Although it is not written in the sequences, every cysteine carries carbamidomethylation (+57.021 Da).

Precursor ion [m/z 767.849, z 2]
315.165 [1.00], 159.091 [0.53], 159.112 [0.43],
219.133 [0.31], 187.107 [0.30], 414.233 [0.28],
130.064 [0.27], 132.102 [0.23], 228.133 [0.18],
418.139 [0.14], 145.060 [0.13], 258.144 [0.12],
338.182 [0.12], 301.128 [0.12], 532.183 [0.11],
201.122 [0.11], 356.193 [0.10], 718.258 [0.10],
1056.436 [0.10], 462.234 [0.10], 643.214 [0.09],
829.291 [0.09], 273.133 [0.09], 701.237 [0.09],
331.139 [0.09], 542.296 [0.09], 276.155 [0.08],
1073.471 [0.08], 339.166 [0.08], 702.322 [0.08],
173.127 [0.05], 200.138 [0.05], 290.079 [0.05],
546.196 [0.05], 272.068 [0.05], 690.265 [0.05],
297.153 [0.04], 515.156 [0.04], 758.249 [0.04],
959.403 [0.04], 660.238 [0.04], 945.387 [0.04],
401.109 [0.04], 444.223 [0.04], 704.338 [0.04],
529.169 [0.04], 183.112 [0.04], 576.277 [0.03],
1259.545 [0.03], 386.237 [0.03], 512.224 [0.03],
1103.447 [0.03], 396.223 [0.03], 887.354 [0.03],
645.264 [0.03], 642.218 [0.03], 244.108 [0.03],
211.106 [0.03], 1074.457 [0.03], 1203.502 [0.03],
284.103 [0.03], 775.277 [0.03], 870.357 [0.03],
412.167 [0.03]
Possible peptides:
#1 SVQVQCEQNWGSL	secure, 99%
Formula: C64H99N19O23S
Share of listed intensity explained: 77%
Bond coverage: 11 of 12
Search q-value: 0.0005
Precursor neutral mass: 1533.683 Da
Peptide ends: one end was not made by the enzyme
Residues whose order the peaks leave open: S1-V2
Fragment matches:
y1 132.102
y2 219.133
y3 276.155
y4 462.234
y5 576.277
y6 704.338
b2 187.107
b3 315.165
b4 414.233
b5 542.296
b6 702.322
b9 1073.471
b10 1259.545
y2-H2O 201.122
y3-H2O 258.144
y4-H2O 444.223
y9-H2O 1103.447
y10-NH3 1203.502
b3-H2O 297.153
b4-H2O 396.223
b9-NH3 1056.436
a2 159.112
a4 386.237
internal GS 145.060
internal VQ-CO 200.138
internal VQ 228.133
internal WG 244.108
internal CE-H2O 272.068
internal NW-CO 273.133
internal CE 290.079
internal NW 301.128
internal WGS 331.139
internal QVQ 356.193
internal QCE 418.139
internal CEQN 532.183
internal QCEQ 546.196
immonium W 159.091

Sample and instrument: Digested with chymotrypsin. Tandem mass spectra were obtained on Q Exactive by means of HCD fragmentation.